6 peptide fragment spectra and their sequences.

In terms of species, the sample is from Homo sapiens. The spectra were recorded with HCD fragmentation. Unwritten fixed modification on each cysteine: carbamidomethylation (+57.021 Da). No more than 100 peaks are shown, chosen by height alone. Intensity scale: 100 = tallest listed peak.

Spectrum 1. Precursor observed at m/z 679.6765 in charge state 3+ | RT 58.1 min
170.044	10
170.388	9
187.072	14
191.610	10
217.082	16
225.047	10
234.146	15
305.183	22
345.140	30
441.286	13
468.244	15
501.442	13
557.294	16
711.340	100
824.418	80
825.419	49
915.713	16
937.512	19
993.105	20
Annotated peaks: y2 at 234.15; y3 at 305.18; y4 at 468.24; y6 at 711.34; y7 at 824.42; y8 at 937.51; b2 at 217.08; b3 at 345.14; b5 at 557.29; internal GE at 187.07; y7 13C at 825.42
Putative peptide: SEQIVEVGEELINEYASK - very strong
Mods: none; Calculated mass: 2035.9950 Da; Error: +6.2 ppm; Explained intensity: 79%; Protein's organism: Homo sapiens

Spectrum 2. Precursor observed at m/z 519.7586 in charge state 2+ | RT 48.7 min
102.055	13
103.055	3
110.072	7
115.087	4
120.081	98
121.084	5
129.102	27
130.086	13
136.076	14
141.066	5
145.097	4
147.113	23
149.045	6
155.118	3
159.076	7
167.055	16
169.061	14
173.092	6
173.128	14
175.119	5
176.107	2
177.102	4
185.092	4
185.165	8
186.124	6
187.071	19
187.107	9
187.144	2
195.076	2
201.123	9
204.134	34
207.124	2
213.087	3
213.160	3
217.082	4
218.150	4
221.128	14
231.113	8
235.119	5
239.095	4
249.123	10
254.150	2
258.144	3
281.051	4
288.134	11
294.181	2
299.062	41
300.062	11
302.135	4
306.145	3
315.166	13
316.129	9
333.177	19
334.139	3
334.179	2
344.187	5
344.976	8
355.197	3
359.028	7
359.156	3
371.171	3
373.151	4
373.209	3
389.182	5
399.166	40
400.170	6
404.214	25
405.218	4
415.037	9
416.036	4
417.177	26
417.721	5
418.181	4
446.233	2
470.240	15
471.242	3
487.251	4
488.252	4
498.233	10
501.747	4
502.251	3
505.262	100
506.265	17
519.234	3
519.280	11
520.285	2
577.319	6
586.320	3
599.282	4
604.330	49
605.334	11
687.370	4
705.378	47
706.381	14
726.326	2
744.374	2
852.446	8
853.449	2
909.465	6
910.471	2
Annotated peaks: y1 at 147.11; y2 at 204.13; y3 at 333.18; y4 at 404.21; y5 at 505.26; y6 at 604.33; y7 at 705.38; y8 at 852.45; y9 at 909.47; b2 at 187.07; b3 at 334.14; y1-H2O at 129.10; y1-NH3 at 130.09; y2-H2O at 186.12; y2-NH3 at 187.11; y3-H2O at 315.17; y5-H2O at 487.25; y6-H2O at 586.32; y7-H2O at 687.37; y7-H2O++ at 344.19; y8-H2O++ at 417.72; y9-H2O++ at 446.23; b2-H2O at 169.06; b3-H2O at 316.13; b4-H2O at 417.18; a1 at 102.06; a2 at 159.08; a3 at 306.15; internal TA-CO at 145.10; internal TA at 173.09; internal TV-CO at 173.13; internal TV at 201.12; internal FT-CO at 221.13; internal FT-H2O at 231.11; internal FT at 249.12; internal TAE at 302.14; internal TAEG at 359.16; internal TVTA at 373.21; imm F at 120.08; imm F 13C at 121.08; y3 13C at 334.18; y4 13C at 405.22; b4-H2O 13C at 418.18; y5 13C at 506.27; y6 13C at 605.33; y7 13C at 706.38; y8 13C at 853.45; y9 13C at 910.47
Putative peptide: EGFTVTAEGK - very strong
Mods: none; Calculated mass: 1037.5029 Da; Error: -0.3 ppm; Explained intensity: 68%; Protein's organism: Homo sapiens

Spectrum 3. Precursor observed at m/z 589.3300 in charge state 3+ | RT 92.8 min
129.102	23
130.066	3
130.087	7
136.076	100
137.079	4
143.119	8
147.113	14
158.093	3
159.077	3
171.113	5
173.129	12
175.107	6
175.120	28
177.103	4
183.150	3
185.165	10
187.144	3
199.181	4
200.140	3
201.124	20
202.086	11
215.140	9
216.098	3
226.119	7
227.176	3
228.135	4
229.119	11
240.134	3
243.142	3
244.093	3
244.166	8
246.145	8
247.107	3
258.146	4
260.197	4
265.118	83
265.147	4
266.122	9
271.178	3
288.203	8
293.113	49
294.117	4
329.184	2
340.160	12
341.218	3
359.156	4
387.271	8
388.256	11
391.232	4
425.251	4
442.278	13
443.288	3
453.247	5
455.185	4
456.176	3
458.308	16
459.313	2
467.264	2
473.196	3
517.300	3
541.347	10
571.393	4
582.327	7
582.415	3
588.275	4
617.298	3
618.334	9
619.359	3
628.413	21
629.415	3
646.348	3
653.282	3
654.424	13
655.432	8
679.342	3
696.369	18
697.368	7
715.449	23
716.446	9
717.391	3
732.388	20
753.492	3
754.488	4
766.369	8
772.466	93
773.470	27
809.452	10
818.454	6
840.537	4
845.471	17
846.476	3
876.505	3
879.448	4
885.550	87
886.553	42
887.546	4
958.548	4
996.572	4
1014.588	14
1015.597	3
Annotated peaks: y1 at 175.12; y2 at 288.20; y3 at 387.27; y4 at 458.31; y5 at 571.39; y6 at 628.41; y7 at 715.45; y8 at 772.47; y9 at 885.55; y10 at 1014.59; y1-NH3 at 158.09; y2-NH3 at 271.18; y10-H2O at 996.57; a1 at 129.10; a2 at 258.15; internal LG-CO at 143.12; internal LG at 171.11; internal YE-CO at 265.12; internal YE at 293.11; internal SGLA at 329.18; internal GLAV at 341.22; imm Y at 136.08; imm Y 13C at 137.08; internal YE-CO 13C at 266.12; internal YE 13C at 294.12; y4 13C at 459.31; y6 13C at 629.42; y7 13C at 716.45; y8 13C at 773.47; y9 13C at 886.55; y10 13C at 1015.60
Putative peptide: (+43.01)-LEFRYELGSGLAVLR - strong
Mods: carbamylation on the N-terminus; Calculated mass: 1764.9523 Da; Error: +9.0 ppm; Explained intensity: 61%; Protein's organism: Homo sapiens

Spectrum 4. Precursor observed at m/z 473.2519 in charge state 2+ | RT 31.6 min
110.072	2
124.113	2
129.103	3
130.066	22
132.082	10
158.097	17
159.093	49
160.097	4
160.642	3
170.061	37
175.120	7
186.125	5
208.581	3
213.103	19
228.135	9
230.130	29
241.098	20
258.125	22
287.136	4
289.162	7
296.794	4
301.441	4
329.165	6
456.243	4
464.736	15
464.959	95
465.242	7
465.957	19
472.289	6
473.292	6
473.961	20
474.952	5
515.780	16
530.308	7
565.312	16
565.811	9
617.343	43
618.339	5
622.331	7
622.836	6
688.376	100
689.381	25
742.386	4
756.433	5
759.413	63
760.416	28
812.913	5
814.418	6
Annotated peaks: y1 at 175.12; y2 at 289.16; y4 at 530.31; y5 at 617.34; y6 at 688.38; y7 at 759.41; b2 at 258.13; b3 at 329.17; y7-NH3 at 742.39; a2 at 230.13; prec-NH3++ at 464.74; internal IN at 228.14; internal ASQ at 287.14; imm W at 159.09; imm W 13C at 160.10; prec-NH3++ 13C at 465.24; y6 13C at 689.38; y7 13C at 760.42
Putative peptide: WAASQINR - very strong
Mods: none; Calculated mass: 944.4828 Da; Error: +6.8 ppm; Explained intensity: 53%; Protein's organism: Homo sapiens

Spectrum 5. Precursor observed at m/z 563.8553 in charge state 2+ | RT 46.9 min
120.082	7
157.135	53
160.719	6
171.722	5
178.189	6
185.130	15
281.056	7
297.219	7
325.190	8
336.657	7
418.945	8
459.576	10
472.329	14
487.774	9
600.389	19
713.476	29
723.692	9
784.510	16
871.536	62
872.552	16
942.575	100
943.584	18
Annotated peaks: y4 at 472.33; y5 at 600.39; y6 at 713.48; y7 at 784.51; y8 at 871.54; y9 at 942.58; b2 at 185.13; b4-H2O at 325.19; a2 at 157.14; y9 13C at 943.58
Putative peptide: ALASALQLLAR - very strong
Mods: none; Calculated mass: 1125.6870 Da; Error: +8.0 ppm; Explained intensity: 77%; Protein's organism: Homo sapiens

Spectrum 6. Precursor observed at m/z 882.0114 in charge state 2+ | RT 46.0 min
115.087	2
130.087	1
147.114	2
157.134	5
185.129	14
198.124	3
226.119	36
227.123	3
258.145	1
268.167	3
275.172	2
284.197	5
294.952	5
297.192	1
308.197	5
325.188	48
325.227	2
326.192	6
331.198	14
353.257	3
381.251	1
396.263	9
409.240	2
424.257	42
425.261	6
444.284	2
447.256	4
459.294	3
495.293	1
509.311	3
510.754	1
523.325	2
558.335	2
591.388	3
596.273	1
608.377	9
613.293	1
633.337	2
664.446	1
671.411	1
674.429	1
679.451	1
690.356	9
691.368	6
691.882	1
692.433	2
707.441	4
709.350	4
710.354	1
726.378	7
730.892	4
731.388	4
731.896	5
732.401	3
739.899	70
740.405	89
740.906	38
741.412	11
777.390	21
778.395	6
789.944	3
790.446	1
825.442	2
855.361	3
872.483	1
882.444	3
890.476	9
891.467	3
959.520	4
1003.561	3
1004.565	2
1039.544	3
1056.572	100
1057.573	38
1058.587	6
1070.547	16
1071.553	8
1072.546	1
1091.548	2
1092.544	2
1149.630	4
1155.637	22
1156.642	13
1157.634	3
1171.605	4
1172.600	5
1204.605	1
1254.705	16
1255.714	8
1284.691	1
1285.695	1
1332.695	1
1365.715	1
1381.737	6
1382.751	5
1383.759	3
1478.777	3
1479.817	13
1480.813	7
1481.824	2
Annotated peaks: y1 at 147.11; y3 at 331.20; y4 at 444.28; y6 at 671.41; y8 at 872.48; y9 at 959.52; y10 at 1056.57; y11 at 1155.64; y12 at 1254.71; y13++ at 691.88; y14 at 1479.82; y14++ at 740.41; y15++ at 789.94; b2 at 185.13; b3 at 284.20; b4 at 381.25; b5 at 509.31; b6 at 608.38; b7 at 707.44; y1-NH3 at 130.09; y10-NH3 at 1039.54; y14-NH3++ at 731.90; a2 at 157.13; a4 at 353.26; a7 at 679.45; internal PQ-CO at 198.12; internal PQ at 226.12; internal VPQ at 325.19; internal VPQV at 424.26; internal PSSNLN at 613.29; internal PQ 13C at 227.12; internal VPQ 13C at 326.19; internal VPQV 13C at 425.26; y14-NH3++ 13C at 732.40; y14++ 13C at 740.91; y14++ 13C2 at 741.41; y15++ 13C at 790.45; y10 13C at 1057.57; y11 13C at 1156.64; y12 13C at 1255.71; y14 13C at 1480.81; y14 13C2 at 1481.82
Putative peptide: ALVPQVVPSSNLNLPSK - very strong
Mods: none; Calculated mass: 1761.9989 Da; Error: +5.3 ppm; Explained intensity: 67%; Protein's organism: Homo sapiens